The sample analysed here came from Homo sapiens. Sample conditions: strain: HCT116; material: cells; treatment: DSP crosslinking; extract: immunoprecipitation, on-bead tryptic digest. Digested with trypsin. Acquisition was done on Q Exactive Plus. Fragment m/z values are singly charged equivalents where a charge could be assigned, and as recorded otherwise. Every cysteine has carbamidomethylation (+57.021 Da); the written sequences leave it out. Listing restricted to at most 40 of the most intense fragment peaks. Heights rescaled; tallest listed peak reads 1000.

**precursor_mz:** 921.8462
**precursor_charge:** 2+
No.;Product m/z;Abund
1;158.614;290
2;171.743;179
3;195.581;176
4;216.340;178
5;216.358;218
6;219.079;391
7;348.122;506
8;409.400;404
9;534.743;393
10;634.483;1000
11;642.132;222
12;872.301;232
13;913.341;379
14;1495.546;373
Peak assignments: 348.122 -> b3, 219.079 -> b2, 913.341 -> prec-NH3++, 1495.546 -> y16
Proposed peptide: M(ox)AEGGSGDVDDAGDCSGAR - 60%